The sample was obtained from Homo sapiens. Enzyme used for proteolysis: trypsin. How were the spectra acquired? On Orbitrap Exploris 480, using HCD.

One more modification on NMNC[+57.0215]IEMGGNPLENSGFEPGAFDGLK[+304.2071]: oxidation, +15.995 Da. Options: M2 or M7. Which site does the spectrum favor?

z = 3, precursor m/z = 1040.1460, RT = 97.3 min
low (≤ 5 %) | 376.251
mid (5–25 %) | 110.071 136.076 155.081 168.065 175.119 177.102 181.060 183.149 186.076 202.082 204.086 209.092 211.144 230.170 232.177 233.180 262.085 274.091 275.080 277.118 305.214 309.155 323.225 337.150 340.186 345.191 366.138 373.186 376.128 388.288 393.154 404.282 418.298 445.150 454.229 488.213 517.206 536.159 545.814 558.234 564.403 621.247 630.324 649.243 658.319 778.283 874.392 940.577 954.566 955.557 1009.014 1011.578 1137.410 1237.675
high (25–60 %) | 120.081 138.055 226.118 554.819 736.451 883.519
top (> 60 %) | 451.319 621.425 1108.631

With the modification on M2 there is a fit to b2+ at 262.085, b4+ at 536.159 and b6+ at 778.283; with it on M7 there is not. The position is M2, as in NM[+15.9949]NC[+57.0215]IEMGGNPLENSGFEPGAFDGLK[+304.2071].

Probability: 0.99
Peak assignments: 120.081 [Imm-F], 155.081 [internal PG], 183.149 [internal PL-CO], 202.082 [internal NS], 211.144 [internal PL], 226.118 [internal PGA], 262.085 [b2+], 275.080 [internal NC[+57.0215]], 277.118 [internal FE], 305.214 [intact tag], 340.186 [internal PLE], 373.186 [internal PGAF], 376.128 [b3+], 451.319 [y1+], 454.229 [internal NPLE], 488.213 [internal PGAFD], 517.206 [internal NC[+57.0215]IE], 536.159 [b4+], 545.814 [y8-H2O++], 554.819 [y8++], 564.403 [y2+], 621.247 [a5+], 621.425 [y3+], 649.243 [b5+], 736.451 [y4+], 778.283 [b6+], 883.519 [y5+], 954.566 [y6+], 1011.578 [y7+], 1108.631 [y8+], 1137.410 [b10+], 1237.675 [y9+]